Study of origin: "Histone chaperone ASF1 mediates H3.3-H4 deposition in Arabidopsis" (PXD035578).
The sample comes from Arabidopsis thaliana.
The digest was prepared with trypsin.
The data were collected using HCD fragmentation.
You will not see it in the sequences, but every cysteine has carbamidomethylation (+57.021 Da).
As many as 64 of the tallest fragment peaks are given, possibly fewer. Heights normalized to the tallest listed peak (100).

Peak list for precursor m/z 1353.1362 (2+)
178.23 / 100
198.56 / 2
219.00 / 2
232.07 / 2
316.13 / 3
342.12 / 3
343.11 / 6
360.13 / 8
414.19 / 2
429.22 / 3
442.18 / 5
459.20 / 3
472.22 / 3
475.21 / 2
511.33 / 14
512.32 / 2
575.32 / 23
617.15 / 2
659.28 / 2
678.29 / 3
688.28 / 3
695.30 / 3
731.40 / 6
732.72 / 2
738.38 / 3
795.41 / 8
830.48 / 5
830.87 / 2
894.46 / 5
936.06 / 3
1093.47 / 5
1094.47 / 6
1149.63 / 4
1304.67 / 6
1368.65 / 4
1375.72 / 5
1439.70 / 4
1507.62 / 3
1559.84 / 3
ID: QACVYTTEEAIASCQVVGYPAM[+15.9949]IK
Confidence in the match: strong
Modifications: oxidation on M22
Explained intensity: 40%
Bonds covered: 8 of 23
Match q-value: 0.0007
Stretches of unproven order: Q1-C3, Y5-I11, S13-V16, P20-K24
Annotated peaks:
575.32	y5
511.33	y5-CH4SO
360.13	b3
795.41	y7
731.40	y7-CH4SO
1304.67	y12-CH4SO
343.11	b3-NH3
442.18	b4-NH3
894.46	y8
830.48	y8-CH4SO
1368.65	y12
1439.70	y13
342.12	b3-H2O
459.20	b4
738.38	y6
316.13	int. PAM[+15.9949]
429.22	int. PAM[+15.9949]I